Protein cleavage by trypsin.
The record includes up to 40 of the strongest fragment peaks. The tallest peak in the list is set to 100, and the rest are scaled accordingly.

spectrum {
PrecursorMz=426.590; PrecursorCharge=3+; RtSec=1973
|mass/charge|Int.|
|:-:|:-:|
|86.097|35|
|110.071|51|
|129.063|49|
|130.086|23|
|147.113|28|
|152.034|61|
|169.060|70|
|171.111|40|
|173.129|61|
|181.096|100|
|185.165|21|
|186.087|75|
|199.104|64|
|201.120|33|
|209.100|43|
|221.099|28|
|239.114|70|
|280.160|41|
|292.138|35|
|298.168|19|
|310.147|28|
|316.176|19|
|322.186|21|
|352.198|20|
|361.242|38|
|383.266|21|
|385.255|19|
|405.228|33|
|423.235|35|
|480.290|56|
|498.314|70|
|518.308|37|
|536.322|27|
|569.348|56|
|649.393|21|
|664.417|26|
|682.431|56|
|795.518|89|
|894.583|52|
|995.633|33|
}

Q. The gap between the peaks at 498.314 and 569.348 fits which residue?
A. Delta = 71.034; match: alanine (A) (residue mass 71.037).

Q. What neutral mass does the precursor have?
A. In daltons, 1276.748, from (m/z − 1.00728) × 3.

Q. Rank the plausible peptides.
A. GQPTVILAHTIK
How sure: almost certain

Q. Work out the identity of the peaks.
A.
86.097 immonium L/I
110.071 immonium H
130.086 y1-NH3
147.113 y1
169.060 b2-NH3
186.087 b2
239.114 internal-HT
322.186 internal-LAH
352.198 internal-HTI
361.242 y3
423.235 internal-LAHT
480.290 y4-H2O
498.314 y4
569.348 y5
664.417 y6-H2O
682.431 y6
795.518 y7
894.583 y8
995.633 y9

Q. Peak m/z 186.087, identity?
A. The ion observed at m/z 186.087 is b2. It represents the first 2 residues (GQ), charge 1+.

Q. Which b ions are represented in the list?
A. b2.

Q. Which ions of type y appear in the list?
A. y1, y3, y4, y5, y6, y7, y8 and y9.

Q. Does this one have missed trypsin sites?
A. No, none.